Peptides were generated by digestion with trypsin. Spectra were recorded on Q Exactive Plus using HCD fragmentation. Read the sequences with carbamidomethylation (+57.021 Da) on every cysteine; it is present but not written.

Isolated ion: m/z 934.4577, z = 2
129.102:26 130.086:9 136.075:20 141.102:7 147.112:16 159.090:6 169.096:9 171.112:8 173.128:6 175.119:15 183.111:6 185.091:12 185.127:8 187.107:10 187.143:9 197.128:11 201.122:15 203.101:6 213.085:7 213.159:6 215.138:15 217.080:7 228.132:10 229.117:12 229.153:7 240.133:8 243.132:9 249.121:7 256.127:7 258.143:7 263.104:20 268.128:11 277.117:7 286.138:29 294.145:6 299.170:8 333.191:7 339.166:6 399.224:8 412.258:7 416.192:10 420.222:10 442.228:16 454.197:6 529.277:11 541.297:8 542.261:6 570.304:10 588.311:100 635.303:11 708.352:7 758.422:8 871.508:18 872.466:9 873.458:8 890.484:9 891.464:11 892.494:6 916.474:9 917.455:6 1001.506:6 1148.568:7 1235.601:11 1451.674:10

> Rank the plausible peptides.
TTTLSESFENGIPASWK (prob. 99%)

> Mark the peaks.
y1 (147.112); y2 (333.191); y3 (420.222); y5 (588.311); y7 (758.422); y8 (872.466); y9 (1001.506); y10 (1148.568); y11 (1235.601); y13 (1451.674); b2 (203.101); y1-18 (129.102); y1-17 (130.086); y5-18 (570.304); b2-18 (185.091); b3-18 (286.138); b4-18 (399.224); int. PAS (256.127); Imm-W (159.090)

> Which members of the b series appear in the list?
b2.